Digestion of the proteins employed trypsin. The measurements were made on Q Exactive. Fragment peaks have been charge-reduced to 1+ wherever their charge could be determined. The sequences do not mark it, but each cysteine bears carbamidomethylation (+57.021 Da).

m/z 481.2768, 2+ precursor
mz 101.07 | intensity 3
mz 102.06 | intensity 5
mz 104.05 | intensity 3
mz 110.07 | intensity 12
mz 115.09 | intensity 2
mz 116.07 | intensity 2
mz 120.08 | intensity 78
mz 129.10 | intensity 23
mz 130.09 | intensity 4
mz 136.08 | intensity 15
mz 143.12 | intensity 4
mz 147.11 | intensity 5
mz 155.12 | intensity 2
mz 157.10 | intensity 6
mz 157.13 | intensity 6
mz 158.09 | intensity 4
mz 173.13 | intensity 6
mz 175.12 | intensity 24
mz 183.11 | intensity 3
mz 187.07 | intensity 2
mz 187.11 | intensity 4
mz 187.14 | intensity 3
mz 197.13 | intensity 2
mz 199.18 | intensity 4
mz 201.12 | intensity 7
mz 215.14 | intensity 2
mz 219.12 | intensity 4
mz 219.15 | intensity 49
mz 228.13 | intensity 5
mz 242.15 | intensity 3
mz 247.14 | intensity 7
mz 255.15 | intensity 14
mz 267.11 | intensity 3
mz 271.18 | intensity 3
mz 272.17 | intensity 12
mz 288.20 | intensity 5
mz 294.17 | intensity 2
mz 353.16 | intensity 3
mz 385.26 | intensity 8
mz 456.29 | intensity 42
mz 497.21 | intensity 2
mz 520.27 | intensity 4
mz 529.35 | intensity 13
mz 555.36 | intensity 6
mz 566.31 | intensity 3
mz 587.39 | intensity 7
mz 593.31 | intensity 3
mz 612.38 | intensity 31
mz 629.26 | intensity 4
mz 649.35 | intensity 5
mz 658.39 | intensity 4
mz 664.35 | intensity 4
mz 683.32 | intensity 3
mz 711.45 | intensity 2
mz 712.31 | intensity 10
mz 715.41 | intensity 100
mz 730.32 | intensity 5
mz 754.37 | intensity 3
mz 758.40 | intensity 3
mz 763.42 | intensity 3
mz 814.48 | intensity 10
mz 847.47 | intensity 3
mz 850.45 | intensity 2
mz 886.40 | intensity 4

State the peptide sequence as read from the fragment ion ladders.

At charge 2+, a precursor m/z of 481.2768 gives a neutral mass of 960.539 Da.

y ions read from the C-terminal end; the starting point is water plus a proton (19.018):
y1 175.12: +156.10 = R
y2 288.20: +113.08 = L/I
y4 529.35: +241.15 = a gap (could be L/I + Q, in either order)
y5 658.39: +129.04 = E
y6 715.41: +57.02 = G
y7 814.48: +99.07 = V
What remains between the final y ion and the whole peptide (MH+)? 147.07 = F

So far the sequence reads FVGE[241.15]LR, with masses in place of the unread parts. I and L are not distinguished.

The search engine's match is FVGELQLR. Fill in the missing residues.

LQ weighs 241.143, for the gap of 241.15.
Peptide mass: 960.539 Da (calculated).

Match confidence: 0.99
Explained peaks:
immonium Q: 101.07
immonium E: 102.06
immonium F: 120.08
int(VG-28): 129.10
int(VG): 157.10
y1-17: 158.09
y1: 175.12
int(GE): 187.07
a2: 219.15
int(LQ): 242.15
b2: 247.14
y2-17: 271.18
y2: 288.20
y4: 529.35
y5: 658.39
y6: 715.41
y7: 814.48